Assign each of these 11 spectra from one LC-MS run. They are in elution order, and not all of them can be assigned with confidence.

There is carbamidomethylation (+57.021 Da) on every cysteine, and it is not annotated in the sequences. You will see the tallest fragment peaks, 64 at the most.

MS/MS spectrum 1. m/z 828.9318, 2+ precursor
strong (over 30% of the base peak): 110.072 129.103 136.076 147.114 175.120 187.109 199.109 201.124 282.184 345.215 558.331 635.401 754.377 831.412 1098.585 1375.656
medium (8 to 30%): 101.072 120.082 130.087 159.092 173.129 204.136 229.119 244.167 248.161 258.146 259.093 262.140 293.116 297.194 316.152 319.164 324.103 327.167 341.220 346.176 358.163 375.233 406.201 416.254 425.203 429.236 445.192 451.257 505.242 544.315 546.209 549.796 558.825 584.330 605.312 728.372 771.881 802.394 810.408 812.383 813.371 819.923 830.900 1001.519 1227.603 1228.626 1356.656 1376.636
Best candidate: ISVEEPAKEEGAAPTK at M+1
P(correct): 99%
Also possible: none
Theoretical neutral mass: 1654.8414 Da; Backbone bonds with an ion: 12 of 15; Order not fixed by the main ion series: A7-K8, G11-A12
Annotated peaks: 129.103 y1-H2O; 130.087 y1-NH3; 147.114 y1; 173.129 a2; 201.124 b2; 248.161 y2; 282.184 b3-H2O; 297.194 internal-PAK; 316.152 internal-SVE; 345.215 y3; 358.163 internal-VEE; 416.254 y4; 429.236 b4; 445.192 internal-SVEE; 544.315 y6; 549.796 y11 2+; 605.312 y12-H2O 2+; 728.372 y14 2+; 771.881 y15 2+; 802.394 y8; 819.923 prec-NH3 2+; 1001.519 y10; 1098.585 y11; 1227.603 y12; 1356.656 y13

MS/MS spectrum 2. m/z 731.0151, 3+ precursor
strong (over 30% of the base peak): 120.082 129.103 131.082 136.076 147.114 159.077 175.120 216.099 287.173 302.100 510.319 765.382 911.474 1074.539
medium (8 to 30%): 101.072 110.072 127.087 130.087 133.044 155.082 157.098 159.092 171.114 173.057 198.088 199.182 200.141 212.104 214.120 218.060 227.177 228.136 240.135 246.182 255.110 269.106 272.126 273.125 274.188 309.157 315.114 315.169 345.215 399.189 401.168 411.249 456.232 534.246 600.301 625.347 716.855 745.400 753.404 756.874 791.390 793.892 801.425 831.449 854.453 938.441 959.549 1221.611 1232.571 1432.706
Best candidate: SAGVGACGPPNFYGTQDVHVR at M+2
P(correct): 99%
Also possible: none
Theoretical neutral mass: 2188.0120 Da; Backbone bonds with an ion: 16 of 20; Order not fixed by the main ion series: S1-A2, G5-C7, P10-N11
Annotated peaks: 101.072 Q immonium; 110.072 H immonium; 120.082 F immonium; 127.087 internal-GP-CO; 129.103 internal-GV-CO; 131.082 a2; 133.044 C(cam) immonium; 136.076 Y immonium; 155.082 internal-GP; 157.098 internal-GV; 159.077 b2; 175.120 y1; 198.088 b3-H2O; 212.104 internal-PN; 214.120 internal-GVG; 216.099 b3; 218.060 internal-CG; 228.136 internal-AGV; 274.188 y2; 287.173 a4; 309.157 internal-PPN; 315.114 internal-CGP; 315.169 b4; 411.249 y3; 510.319 y4; 625.347 y5; 716.855 y12 2+; 753.404 y6; 756.874 y13-NH3 2+; 765.382 y13 2+; 793.892 y14 2+; 854.453 y7; 911.474 y8; 1074.539 y9; 1221.611 y10; 1432.706 y12

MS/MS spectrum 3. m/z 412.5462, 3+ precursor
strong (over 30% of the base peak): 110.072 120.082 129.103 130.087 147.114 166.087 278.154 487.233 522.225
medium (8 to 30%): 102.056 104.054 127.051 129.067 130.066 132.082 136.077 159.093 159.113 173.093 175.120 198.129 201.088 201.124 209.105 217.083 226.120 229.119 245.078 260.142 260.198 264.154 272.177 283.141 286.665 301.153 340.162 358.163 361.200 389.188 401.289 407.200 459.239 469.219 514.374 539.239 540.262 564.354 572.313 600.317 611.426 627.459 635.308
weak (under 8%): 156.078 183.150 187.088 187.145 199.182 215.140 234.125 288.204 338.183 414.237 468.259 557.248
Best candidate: GDKWIIDEMK at M+1
P(correct): 99%
Also possible: none
Theoretical neutral mass: 1233.6064 Da; Backbone bonds with an ion: 7 of 9; Order not fixed by the main ion series: G1-K3
Annotated peaks: 102.056 E immonium; 104.054 M immonium; 129.103 y1-H2O; 130.087 y1-NH3; 147.114 y1; 159.093 W immonium; 260.142 y2-H2O; 278.154 y2; 283.141 b3-H2O; 301.153 b3; 358.163 internal-IDE; 389.188 y3-H2O; 407.200 y3; 459.239 a4; 469.219 b4-H2O; 487.233 b4; 522.225 y4; 600.317 b5; 635.308 y5

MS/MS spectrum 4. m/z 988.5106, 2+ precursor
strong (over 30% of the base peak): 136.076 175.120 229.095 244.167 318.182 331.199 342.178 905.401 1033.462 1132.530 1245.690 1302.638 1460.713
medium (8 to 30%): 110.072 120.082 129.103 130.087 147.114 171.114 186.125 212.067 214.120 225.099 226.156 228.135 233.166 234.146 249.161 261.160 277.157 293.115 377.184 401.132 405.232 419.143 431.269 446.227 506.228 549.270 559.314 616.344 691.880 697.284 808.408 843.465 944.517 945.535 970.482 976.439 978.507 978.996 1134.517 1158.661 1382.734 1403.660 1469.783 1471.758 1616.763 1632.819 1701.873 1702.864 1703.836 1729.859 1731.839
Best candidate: NNLYSHSTITNINLVDR at M+2
P(correct): 99%
Also possible: none
Theoretical neutral mass: 1972.9967 Da; Backbone bonds with an ion: 10 of 16; Order not fixed by the main ion series: T8-I9, N11-I12, N13-D16
Annotated peaks: 110.072 H immonium; 136.076 Y immonium; 175.120 y1; 212.067 b2-NH3; 229.095 b2; 342.178 b3; 616.344 y5; 691.880 y12 2+; 808.408 y14-NH3 2+; 843.465 y7; 944.517 y8; 978.507 prec-H2O 2+; 978.996 prec-NH3 2+; 1158.661 y10; 1245.690 y11; 1382.734 y12; 1469.783 y13; 1632.819 y14

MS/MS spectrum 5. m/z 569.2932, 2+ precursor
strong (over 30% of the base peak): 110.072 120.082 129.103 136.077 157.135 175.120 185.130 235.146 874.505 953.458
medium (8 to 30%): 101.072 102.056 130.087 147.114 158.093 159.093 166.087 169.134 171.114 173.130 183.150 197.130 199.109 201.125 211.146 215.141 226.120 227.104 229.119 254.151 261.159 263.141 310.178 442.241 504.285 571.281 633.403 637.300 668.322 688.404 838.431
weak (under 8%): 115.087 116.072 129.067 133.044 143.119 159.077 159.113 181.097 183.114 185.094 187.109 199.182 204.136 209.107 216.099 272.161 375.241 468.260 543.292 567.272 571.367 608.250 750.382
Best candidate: AIN[+0.9840]GITNFMR
P(correct): 99%
Also possible: none
Theoretical neutral mass: 1136.5648 Da; Backbone bonds with an ion: 5 of 9; Order not fixed by the main ion series: A1-I2, G4-I5, N7-M9
Annotated peaks: 120.082 F immonium; 157.135 a2; 158.093 y1-NH3; 175.120 y1; 185.130 b2; 272.161 a3; 567.272 y4; 668.322 y5; 838.431 y7; 953.458 y8

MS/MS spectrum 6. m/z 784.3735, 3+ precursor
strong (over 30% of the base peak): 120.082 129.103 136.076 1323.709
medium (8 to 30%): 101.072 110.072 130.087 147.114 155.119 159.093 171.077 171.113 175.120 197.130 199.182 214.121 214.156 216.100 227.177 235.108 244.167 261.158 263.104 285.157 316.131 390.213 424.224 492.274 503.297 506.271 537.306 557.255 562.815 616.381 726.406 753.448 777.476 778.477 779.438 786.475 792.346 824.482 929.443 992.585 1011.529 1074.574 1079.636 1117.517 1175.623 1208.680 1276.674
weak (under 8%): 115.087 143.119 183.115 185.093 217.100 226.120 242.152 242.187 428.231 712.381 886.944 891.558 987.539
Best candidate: FDNTTSSSSFTTSYAHLLTNR at M+1
P(correct): 95%
Also possible: none
Theoretical neutral mass: 2349.0873 Da; Backbone bonds with an ion: 12 of 20; Order not fixed by the main ion series: F1-D2, N3-S9, T19-N20
Annotated peaks: 110.072 H immonium; 120.082 F immonium; 136.076 Y immonium; 175.120 y1; 235.108 a2; 263.104 b2; 390.213 y3; 503.297 y4; 616.381 y5; 712.381 y12 2+; 753.448 y6; 824.482 y7; 987.539 y8; 1074.574 y9; 1175.623 y10; 1276.674 y11

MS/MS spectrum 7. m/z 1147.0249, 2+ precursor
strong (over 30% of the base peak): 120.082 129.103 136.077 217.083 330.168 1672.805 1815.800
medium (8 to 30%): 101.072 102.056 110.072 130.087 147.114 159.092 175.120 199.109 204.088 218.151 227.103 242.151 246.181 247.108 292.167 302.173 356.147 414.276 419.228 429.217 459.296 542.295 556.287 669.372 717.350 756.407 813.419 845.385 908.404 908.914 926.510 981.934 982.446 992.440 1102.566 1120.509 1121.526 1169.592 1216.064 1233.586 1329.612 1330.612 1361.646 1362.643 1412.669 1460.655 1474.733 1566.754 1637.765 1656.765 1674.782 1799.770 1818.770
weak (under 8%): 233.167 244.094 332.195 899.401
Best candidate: TDIFPEEMCNELGSLHSNAK at M+1
P(correct): 99%
Also possible: none
Theoretical neutral mass: 2291.0198 Da; Backbone bonds with an ion: 15 of 19; Order not fixed by the main ion series: T1-D2, P5-E7, N10-E11
Annotated peaks: 102.056 E immonium; 110.072 H immonium; 120.082 F immonium; 129.103 y1-H2O; 130.087 y1-NH3; 147.114 y1; 199.109 internal-PE-CO; 217.083 b2; 218.151 y2; 227.103 internal-PE; 244.094 internal-NE; 302.173 a3; 330.168 b3; 332.195 y3; 356.147 internal-PEE; 419.228 y4; 556.287 y5; 669.372 y6; 756.407 y7; 813.419 y8; 899.401 y16-H2O 2+; 908.404 y16 2+; 926.510 y9; 981.934 y17 2+; 1169.592 y11; 1329.612 y12; 1330.612 y12 isotope; 1460.655 y13; 1815.800 y16

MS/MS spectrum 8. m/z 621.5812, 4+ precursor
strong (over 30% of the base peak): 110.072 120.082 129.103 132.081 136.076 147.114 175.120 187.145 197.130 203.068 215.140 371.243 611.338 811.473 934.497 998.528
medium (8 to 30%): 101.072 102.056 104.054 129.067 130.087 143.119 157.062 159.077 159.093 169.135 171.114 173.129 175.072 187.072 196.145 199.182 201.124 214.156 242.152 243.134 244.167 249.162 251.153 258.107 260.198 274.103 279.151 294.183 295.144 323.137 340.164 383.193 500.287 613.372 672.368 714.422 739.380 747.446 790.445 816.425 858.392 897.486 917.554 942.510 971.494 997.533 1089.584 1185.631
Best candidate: NNKPVGELSFGLHFMPTIEPVR at M+1
P(correct): 90%
Also possible: none
Theoretical neutral mass: 2481.2838 Da; Backbone bonds with an ion: 9 of 21; Order not fixed by the main ion series: N1-E7, L8-H13, P20-V21
Annotated peaks: 102.056 E immonium; 104.054 M immonium; 110.072 H immonium; 120.082 F immonium; 175.120 y1; 340.164 b3-NH3; 371.243 y3; 383.193 internal-PVGE; 500.287 y4; 613.372 y5; 714.422 y6; 739.380 b7; 811.473 y7; 942.510 y8; 1089.584 y9

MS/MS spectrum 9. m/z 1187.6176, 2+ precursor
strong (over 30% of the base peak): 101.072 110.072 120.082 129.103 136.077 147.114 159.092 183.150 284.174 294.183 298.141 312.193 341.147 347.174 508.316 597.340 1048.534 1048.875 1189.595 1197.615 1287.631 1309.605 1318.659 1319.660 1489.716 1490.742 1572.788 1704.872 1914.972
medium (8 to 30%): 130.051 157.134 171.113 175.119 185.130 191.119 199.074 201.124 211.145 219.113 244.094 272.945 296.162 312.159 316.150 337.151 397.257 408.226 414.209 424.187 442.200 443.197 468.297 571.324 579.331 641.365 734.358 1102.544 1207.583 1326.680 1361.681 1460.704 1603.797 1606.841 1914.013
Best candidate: IGSSNPITIYEDQ[+0.9840]MLIEALHK at M+1
P(correct): 50%
Also possible: IGSSNPITIYEDQMLIEALHK at M+2 (confidence 40%); anything else (confidence 10%)
The 1 Da shift has two readings: isotope or deamidation.
Annotated peaks (top candidate): 110.072 H immonium; 129.103 y1-H2O; 136.077 Y immonium; 147.114 y1; 171.113 b2; 284.174 y2; 294.183 internal-PIT-H2O; 312.193 internal-PIT; 397.257 y3; 442.200 b5-NH3; 468.297 y4; 579.331 y5-H2O; 597.340 y5; 1490.742 y12; 1603.797 y13; 1704.872 y14; 1914.972 y16

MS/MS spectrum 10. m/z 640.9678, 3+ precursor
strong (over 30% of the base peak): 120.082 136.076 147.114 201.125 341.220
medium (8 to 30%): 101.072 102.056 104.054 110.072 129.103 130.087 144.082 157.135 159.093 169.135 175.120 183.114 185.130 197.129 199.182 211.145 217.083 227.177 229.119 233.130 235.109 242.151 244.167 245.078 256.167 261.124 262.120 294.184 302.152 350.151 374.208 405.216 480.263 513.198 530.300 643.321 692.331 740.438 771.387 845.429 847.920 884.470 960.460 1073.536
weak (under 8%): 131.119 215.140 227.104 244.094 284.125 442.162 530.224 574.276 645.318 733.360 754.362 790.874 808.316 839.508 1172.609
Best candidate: QNSEAYDEVLQYWFK at M+1
P(correct): 98%
Also possible: none
Theoretical neutral mass: 1918.8737 Da; Backbone bonds with an ion: 8 of 14; Order not fixed by the main ion series: Q1-A5, Y6-D7, E8-V9
Annotated peaks: 101.072 a1; 102.056 E immonium; 120.082 F immonium; 129.103 y1-H2O; 130.087 y1-NH3; 136.076 Y immonium; 147.114 y1; 159.093 W immonium; 294.184 y2; 341.220 internal-VLQ; 405.216 internal-LQY; 442.162 b4-NH3; 480.263 y3; 513.198 b5-NH3; 530.224 b5; 643.321 y4; 754.362 y5-NH3; 771.387 y5; 808.316 b7; 884.470 y6

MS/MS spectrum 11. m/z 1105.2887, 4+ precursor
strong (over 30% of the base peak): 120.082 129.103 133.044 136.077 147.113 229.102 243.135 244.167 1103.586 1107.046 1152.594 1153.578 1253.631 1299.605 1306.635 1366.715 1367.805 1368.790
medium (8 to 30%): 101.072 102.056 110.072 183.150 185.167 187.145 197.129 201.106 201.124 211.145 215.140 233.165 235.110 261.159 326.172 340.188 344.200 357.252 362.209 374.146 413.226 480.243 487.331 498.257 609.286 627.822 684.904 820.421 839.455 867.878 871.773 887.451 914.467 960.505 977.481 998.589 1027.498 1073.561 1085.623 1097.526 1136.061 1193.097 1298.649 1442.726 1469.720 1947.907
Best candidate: LFTLQEVECLGACVN[+0.9840]APMIAINDDYHEDLSPEATINLLK
P(correct): 60%
Also possible: LFTLQEVECLGACVNAPMIAINDDYHEDLSPEATINLLK at M+1 (confidence 15%); LFTLQEVECLGACVNAPMIAIN[+0.9840]DDYHEDLSPEATINLLK (confidence 10%); anything else (confidence 15%)
The 1 Da shift has two readings: isotope or deamidation.
Annotated peaks (top candidate): 101.072 Q immonium; 102.056 E immonium; 110.072 H immonium; 120.082 F immonium; 129.103 y1-H2O; 133.044 C(cam) immonium; 136.077 Y immonium; 147.113 y1; 187.145 y3 2+; 233.165 a2; 244.167 y4 2+; 261.159 b2; 344.200 b3-H2O; 362.209 b3; 413.226 internal-APMI; 487.331 y4; 960.505 b8; 998.589 y9; 1085.623 y10; 1136.061 y20 2+

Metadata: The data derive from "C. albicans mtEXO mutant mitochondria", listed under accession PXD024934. Sample source (organism): Candida albicans. Experimental condition: material: isolated mitochondria; extract: FASP trypsin digest. Digestion of the proteins employed trypsin. Mass spectrometer: LTQ Orbitrap Elite. Fragmentation method: HCD.